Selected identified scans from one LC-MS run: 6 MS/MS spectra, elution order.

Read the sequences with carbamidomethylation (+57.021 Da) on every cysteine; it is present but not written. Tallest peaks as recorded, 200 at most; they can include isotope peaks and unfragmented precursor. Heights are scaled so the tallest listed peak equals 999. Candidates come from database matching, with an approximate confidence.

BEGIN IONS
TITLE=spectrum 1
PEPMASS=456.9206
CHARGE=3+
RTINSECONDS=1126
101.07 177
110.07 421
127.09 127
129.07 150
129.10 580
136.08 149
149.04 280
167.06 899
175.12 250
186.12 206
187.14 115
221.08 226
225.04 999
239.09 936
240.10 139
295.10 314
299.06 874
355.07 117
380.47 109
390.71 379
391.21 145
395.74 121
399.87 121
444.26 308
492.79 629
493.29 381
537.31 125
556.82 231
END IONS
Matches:
  QQQPPPRPPPAR 99%
Residues whose order the peaks leave open: P6-R7, P8-A11
Matched peaks:
m/z 492.79: y9^2
m/z 493.29: y9^2+i
m/z 444.26: y8^2
m/z 175.12: y1
m/z 556.82: y10^2
m/z 101.07: a1
m/z 537.31: y5
m/z 395.74: y7^2

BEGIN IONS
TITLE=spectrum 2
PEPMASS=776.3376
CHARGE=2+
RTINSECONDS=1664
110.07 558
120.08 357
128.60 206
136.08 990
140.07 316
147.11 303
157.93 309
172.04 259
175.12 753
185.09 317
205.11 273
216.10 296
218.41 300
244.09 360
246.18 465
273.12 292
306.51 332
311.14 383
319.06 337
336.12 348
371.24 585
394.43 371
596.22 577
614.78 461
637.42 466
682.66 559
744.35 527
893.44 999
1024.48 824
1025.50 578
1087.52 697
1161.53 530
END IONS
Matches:
  NEM(+15.99)HMNIQEAYR 90%
Residues whose order the peaks leave open: N1-E2, N6-Y11
Matched peaks:
m/z 893.44: y7
m/z 136.08: imm(Y)
m/z 1024.48: y8
m/z 175.12: y1
m/z 110.07: imm(H)
m/z 1161.53: y9
m/z 244.09: b2
m/z 216.10: a2

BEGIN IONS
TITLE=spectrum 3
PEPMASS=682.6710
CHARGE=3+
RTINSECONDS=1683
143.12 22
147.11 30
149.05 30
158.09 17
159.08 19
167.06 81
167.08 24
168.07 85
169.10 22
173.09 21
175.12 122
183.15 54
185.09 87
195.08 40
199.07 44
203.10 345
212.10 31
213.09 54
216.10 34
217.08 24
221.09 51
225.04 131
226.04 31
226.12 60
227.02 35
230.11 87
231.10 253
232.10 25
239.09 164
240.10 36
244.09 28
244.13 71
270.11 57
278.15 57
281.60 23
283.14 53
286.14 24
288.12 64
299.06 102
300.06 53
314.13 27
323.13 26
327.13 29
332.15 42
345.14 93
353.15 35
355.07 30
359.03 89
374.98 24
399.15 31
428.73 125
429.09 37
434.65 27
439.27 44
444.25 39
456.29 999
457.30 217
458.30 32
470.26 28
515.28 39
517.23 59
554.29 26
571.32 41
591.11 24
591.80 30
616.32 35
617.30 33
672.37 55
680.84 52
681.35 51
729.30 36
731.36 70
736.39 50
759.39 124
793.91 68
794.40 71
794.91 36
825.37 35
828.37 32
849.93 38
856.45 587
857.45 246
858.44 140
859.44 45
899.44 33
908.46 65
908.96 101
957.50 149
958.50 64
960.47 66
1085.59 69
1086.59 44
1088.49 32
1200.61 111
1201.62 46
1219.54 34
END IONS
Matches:
  TETQDTAVDKTPSTDPALR 99%
Residues whose order the peaks leave open: T1-E2, T6-V8, P16-L18
Matched peaks:
m/z 456.29: y4
m/z 856.45: y8
m/z 203.10: a2
m/z 231.10: b2
m/z 857.45: y8+i
m/z 457.30: y4+i
m/z 957.50: y9
m/z 428.73: y8^2
m/z 759.39: y7
m/z 175.12: y1
m/z 1200.61: y11
m/z 908.96: y17^2+i
m/z 345.14: internal TQD
m/z 230.11: internal TQ
m/z 185.09: internal PS
m/z 794.40: y15^2+i
m/z 244.13: internal DK
m/z 1085.59: y10
m/z 793.91: y15^2
m/z 908.46: y17^2
m/z 958.50: y9+i
m/z 288.12: internal DTA
m/z 270.11: internal DTA-18
m/z 672.37: y6
m/z 213.09: b2-18
m/z 736.39: y14^2
m/z 1201.62: y11+i
m/z 199.07: internal DT-18
m/z 439.27: y4-17
m/z 1086.59: y10+i
m/z 332.15: b3
m/z 571.32: y5
m/z 794.91: y15^2+2i
m/z 729.30: b7-18
m/z 216.10: internal QD-28
m/z 899.44: y17-18^2
m/z 458.30: y4+2i
m/z 828.37: b8-18
m/z 212.10: internal TQ-18
m/z 327.13: internal TQD-18
m/z 244.09: internal QD
m/z 470.26: y9-18^2
m/z 314.13: b3-18
m/z 554.29: y5-17
m/z 232.10: b2+i
m/z 167.08: internal PS-18
m/z 217.08: internal DT
m/z 169.10: internal PA
m/z 173.09: internal TA
m/z 158.09: y1-17

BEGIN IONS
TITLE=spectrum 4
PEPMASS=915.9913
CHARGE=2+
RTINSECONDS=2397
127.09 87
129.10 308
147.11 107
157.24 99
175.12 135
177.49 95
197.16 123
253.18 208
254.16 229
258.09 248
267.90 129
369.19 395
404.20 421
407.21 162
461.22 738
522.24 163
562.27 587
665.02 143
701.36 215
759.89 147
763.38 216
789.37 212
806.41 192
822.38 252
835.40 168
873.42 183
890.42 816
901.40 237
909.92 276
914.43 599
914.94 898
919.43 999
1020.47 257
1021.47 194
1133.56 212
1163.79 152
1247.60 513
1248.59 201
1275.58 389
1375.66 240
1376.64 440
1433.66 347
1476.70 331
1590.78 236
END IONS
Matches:
  KILTQNIQEIQDTMR 99%
Residues whose order the peaks leave open: K1-L3, Q8-E9, I10-Q11, T13-M14
Matched peaks:
m/z 1247.60: y10
m/z 1476.70: y12
m/z 1020.47: y8
m/z 1375.66: y11
m/z 763.38: y6
m/z 1133.56: y9
m/z 1248.59: y10+i
m/z 1021.47: y8+i
m/z 522.24: y4
m/z 407.21: y3
m/z 175.12: y1

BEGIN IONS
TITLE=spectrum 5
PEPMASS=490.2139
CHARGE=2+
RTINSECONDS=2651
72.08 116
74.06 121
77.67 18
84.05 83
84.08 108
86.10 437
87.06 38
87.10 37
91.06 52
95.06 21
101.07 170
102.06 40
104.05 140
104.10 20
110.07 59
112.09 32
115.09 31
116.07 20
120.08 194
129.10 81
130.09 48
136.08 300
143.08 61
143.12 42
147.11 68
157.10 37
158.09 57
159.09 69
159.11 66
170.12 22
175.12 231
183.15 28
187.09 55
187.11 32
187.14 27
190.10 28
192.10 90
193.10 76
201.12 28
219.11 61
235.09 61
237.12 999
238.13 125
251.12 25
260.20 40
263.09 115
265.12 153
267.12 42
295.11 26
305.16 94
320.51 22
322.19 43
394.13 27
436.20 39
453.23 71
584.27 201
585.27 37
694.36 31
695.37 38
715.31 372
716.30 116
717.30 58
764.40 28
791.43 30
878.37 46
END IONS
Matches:
  TYMMMFR 99%
Residues whose order the peaks leave open: none
Matched peaks:
m/z 237.12: a2
m/z 715.31: y5
m/z 136.08: imm(Y)
m/z 175.12: y1
m/z 584.27: y4
m/z 120.08: imm(F)
m/z 265.12: b2
m/z 104.05: imm(M)
m/z 238.13: a2+i
m/z 74.06: a1
m/z 716.30: y5+i
m/z 263.09: internal MM
m/z 305.16: y2-17
m/z 453.23: y3
m/z 235.09: internal MM-28
m/z 717.30: y5+2i
m/z 158.09: y1-17
m/z 878.37: y6
m/z 322.19: y2
m/z 267.12: internal YM-28
m/z 436.20: y3-17
m/z 585.27: y4+i
m/z 112.09: imm(R-17)
m/z 394.13: internal MMM
m/z 295.11: internal YM

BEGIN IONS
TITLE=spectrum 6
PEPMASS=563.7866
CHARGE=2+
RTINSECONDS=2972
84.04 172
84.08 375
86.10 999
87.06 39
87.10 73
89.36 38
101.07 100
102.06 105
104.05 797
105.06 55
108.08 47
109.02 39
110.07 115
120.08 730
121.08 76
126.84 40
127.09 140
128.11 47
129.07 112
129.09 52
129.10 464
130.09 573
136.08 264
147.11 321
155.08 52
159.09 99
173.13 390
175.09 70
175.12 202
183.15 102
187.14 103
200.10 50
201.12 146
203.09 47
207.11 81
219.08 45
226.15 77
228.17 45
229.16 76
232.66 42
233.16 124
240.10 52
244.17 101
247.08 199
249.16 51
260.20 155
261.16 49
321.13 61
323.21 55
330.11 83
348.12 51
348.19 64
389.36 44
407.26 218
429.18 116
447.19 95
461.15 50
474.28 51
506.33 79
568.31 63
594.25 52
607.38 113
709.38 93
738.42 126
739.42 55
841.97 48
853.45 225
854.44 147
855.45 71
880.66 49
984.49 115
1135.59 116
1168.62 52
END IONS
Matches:
  AAMDMTVFLK 99%
Residues whose order the peaks leave open: none
Matched peaks:
m/z 86.10: imm(L/I)
m/z 104.05: imm(M)
m/z 120.08: imm(F)
m/z 130.09: y1-17
m/z 129.10: y1-18
m/z 173.13: internal TV-28
m/z 84.08: imm(K-17)
m/z 147.11: y1
m/z 853.45: y7
m/z 407.26: y3
m/z 247.08: internal MD
m/z 260.20: y2
m/z 201.12: internal TV
m/z 738.42: y6
m/z 233.16: internal FL-28
m/z 984.49: y8
m/z 607.38: y5
m/z 447.19: internal DMTV
m/z 330.11: internal DMT-18
m/z 506.33: y4
m/z 121.08: imm(F)+i
m/z 87.10: imm(L/I)+i
m/z 175.09: internal AM-28
m/z 348.19: internal TVF
m/z 739.42: y6+i
m/z 105.06: imm(M)+i
m/z 348.12: internal DMT
m/z 261.16: internal FL
m/z 203.09: internal AM
m/z 219.08: internal MD-28

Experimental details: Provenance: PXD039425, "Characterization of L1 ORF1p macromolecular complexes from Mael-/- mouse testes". The sample material stems from Mus musculus. Recorded for this sample: strain: C57BL/6; material: testis extract; genotype: Mael knockout; time: 3 months of age; treatment: anti-ORF1p immunoprecipitation; rnase treatment: RNase A, T1 and I. Protease used: trypsin. Acquired on Q Exactive with HCD.